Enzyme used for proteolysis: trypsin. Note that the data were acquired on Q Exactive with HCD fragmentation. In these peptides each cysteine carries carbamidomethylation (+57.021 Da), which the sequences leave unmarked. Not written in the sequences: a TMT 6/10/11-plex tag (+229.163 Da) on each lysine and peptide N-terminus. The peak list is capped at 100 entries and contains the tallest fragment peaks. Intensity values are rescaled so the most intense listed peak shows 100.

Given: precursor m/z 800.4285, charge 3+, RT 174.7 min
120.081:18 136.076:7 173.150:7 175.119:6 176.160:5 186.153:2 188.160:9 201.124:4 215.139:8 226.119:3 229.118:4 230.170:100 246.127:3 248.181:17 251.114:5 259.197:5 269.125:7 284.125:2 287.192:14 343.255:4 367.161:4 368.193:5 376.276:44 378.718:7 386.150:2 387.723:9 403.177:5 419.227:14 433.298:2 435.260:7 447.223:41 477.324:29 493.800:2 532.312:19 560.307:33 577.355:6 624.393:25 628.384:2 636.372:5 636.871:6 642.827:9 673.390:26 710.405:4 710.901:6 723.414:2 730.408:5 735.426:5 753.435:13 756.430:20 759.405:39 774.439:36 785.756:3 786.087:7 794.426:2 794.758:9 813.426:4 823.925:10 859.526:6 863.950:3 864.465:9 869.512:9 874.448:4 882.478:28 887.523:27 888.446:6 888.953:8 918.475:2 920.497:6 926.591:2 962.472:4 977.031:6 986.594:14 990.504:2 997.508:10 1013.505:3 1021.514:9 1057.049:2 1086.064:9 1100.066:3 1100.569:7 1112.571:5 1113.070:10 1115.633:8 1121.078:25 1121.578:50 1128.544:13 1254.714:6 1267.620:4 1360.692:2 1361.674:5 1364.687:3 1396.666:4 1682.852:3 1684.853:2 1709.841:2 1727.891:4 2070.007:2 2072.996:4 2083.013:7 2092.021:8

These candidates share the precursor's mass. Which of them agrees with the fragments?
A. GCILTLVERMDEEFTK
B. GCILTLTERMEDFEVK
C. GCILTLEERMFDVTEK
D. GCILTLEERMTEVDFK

Candidate A: GCILTLVERMDEEFTK. b and y ions matched: 25 for A, 12 for B, 12 for C and 12 for D.

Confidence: confident
Marked peaks: 376.28: y1 | 477.32: y2 | 624.39: y3 | 753.44: y4 | 882.48: y5 | 997.51: y6 | 1128.54: y7 | 642.83: y8²⁺ | 813.43: y11²⁺ | 863.95: y12²⁺ | 920.50: y13²⁺ | 977.03: y14²⁺ | 1057.05: y15²⁺ | 287.19: b1 | 447.22: b2 | 560.31: b3 | 673.39: b4 | 774.44: b5 | 887.52: b6 | 986.59: b7 | 1115.63: b8 | 636.37: b9²⁺ | 759.41: b11²⁺ | 823.93: b12²⁺ | 888.45: b13²⁺ | 735.43: y4-H2O | 864.47: y5-H2O | 1267.62: y8-NH3 | 1396.67: y9-NH3 | 756.43: b5-H2O | 869.51: b6-H2O | 1254.71: b9-NH3 | 259.20: a1 | 419.23: a2 | 532.31: a3 | 859.53: a6 | 794.43: p-H2O³⁺ | 794.76: p-NH3³⁺ | 201.12: internal VE-CO | 215.14: internal LT | 229.12: internal VE | 403.18: internal RMD | 120.08: immonium F | 230.17: tag ion | 636.87: b9²⁺ 13C | 888.95: b13²⁺ 13C